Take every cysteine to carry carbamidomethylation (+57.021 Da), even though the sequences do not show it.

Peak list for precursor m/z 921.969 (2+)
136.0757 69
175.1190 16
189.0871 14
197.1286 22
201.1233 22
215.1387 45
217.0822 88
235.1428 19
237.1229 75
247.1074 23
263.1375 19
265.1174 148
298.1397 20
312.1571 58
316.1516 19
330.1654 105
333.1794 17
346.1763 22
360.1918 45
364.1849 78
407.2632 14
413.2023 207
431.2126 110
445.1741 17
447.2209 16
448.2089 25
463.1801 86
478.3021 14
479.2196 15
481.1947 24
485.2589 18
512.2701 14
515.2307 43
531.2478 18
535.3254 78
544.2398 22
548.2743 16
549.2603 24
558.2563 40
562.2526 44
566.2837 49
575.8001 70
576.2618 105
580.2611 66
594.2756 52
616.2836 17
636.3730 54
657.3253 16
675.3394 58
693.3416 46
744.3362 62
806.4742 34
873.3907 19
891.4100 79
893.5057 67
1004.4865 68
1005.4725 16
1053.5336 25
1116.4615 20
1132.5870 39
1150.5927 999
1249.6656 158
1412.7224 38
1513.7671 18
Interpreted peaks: 407.2632 [y3], 478.3021 [y4], 535.3254 [y5], 636.3730 [y6], 806.4742 [y8], 893.5057 [y9], 1053.5336 [y10], 1150.5927 [y11], 575.8001 [y11++], 1249.6656 [y12], 1412.7224 [y13], 1513.7671 [y14], 217.0822 [b2], 330.1654 [b3], 431.2126 [b4], 594.2756 [b5], 693.3416 [b6], 1132.5870 [y11-H2O], 312.1571 [b3-H2O], 413.2023 [b4-H2O], 576.2618 [b5-H2O], 675.3394 [b6-H2O], 189.0871 [a2], 566.2837 [a5], 197.1286 [VP internal], 215.1387 [IT internal], 235.1428 [YV-CO internal], 237.1229 [TY-CO internal], 247.1074 [TY-H2O internal], 263.1375 [YV internal], 265.1174 [TY internal], 346.1763 [TYV-H2O internal], 360.1918 [YVP internal], 364.1849 [TYV internal], 515.2307 [PCSGL internal], 136.0757 [immonium Y]
Sequences that fit: {"TDITYVPCSGLTGAFIK": "99%"}
Modifications: only the fixed ones; Calculated monoisotopic mass: 1841.9233 Da; Matched intensity: 79%; Backbone bonds with an ion: 12 of 16; Protein match: Tr-type G domain-containing protein (erfa-3, O45622); Residues: 289-305; Precursor neutral mass: 1841.923 Da; Residues the ladder does not order: T1-D2, G10-L11, F15-K17

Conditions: The sample was sourced from Caenorhabditis elegans. Experimental condition: material: whole animals, neuronal proteins labelled by TurboID; genotype: pan-neuronal pkc-1(A160E) gain of function; pan-neuronal TurboID; time: young adult; extract: streptavidin-enriched proteins, total peptides. The proteins had been digested by trypsin. Instrument = Q Exactive HF; fragmentation = HCD.